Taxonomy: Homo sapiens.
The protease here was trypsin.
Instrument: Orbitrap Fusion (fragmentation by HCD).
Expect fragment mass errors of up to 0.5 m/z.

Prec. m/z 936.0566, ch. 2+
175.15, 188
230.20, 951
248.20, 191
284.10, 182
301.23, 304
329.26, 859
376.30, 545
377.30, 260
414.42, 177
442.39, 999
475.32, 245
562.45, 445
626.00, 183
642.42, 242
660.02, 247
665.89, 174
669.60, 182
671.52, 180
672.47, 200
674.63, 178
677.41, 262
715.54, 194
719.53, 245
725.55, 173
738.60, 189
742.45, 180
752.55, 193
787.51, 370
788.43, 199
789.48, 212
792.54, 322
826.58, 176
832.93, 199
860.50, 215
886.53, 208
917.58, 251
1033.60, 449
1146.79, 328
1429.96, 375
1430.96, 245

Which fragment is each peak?
376.30	y1+ +K[TMT6plex]
475.32	y2+ +V
562.45	y3+ +S
677.41	y4+ +D
792.54	y5+ +D
1033.60	y8+ +GAI
1146.79	y9+ +L
1429.96	y11+ +PW
715.54	y11++
329.26	b1+ +[TMT6plex]-V
442.39	b2+ +L
725.55	b4+ +PW
301.23	a1+
414.42	a2+
1430.96	y11+ iso1

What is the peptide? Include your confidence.
[TMT6plex]-VLPWLGAIDDSVK[TMT6plex] - 0.99